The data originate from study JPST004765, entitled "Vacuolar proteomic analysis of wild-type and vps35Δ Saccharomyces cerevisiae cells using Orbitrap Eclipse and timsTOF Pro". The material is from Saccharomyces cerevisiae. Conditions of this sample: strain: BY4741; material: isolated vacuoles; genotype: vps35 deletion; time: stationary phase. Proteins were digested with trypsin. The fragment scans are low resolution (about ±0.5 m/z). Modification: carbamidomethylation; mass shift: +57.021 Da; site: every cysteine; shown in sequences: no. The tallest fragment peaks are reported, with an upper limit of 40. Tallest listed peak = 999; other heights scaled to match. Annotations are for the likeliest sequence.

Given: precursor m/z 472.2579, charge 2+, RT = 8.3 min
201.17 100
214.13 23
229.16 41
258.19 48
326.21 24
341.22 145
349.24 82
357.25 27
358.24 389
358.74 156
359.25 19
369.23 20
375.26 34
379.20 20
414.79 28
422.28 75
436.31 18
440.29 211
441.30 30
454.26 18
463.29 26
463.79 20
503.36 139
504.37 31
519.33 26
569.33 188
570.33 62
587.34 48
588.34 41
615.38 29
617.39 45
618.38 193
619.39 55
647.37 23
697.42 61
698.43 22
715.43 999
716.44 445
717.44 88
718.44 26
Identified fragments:
375.26	y3
503.36	y4
618.38	y5
715.43	y6
414.79	y7++
229.16	b2
326.21	b3
569.33	b5
258.19	y2-H2O
357.25	y3-H2O
697.42	y6-H2O
349.24	y6-H2O++
201.17	a2
358.24	y6++ or y3-NH3
463.29	precursor-H2O++
504.37	y4 iso1
570.33	b5 iso1
619.39	y5 iso1
716.44	y6 iso1
Ranking:
- DLPDKVEK (high)
Elemental formula: C41H70N10O15
Error: -1.0 ppm
Explained intensity: 73%
Cleavages seen: 5 of 7
Precursor neutral mass: 942.501 Da
Order taken from the database: V6-K8